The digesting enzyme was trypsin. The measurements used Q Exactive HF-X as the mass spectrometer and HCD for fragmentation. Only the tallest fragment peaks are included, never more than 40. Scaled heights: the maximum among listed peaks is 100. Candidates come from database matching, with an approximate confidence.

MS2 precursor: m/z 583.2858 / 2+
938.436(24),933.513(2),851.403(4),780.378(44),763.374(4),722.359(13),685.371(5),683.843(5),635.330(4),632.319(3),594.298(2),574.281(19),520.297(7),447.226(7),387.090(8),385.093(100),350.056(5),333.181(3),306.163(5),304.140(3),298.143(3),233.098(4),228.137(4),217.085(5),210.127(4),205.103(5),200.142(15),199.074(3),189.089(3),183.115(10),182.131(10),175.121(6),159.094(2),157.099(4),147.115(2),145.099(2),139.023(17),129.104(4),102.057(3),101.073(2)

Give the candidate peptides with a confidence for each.
QVSESDTIMR
Estimated probability: 99%

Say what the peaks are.
101.073 is a1, 102.057 is E immonium, 175.121 is y1, 200.142 is a2, 210.127 is b2-18, 228.137 is b2, 298.143 is b3-17, 306.163 is y2, 520.297 is y4, 574.281 is prec-18^2+, 635.330 is y5, 722.359 is y6, 851.403 is y7, 938.436 is y8

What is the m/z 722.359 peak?
m/z 722.359 is labelled y6, which refers to the last 6 residues (SDTIMR), charge 1+.

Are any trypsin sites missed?
No missed sites.

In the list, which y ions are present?
y1, y2, y4, y5, y6, y7 and y8.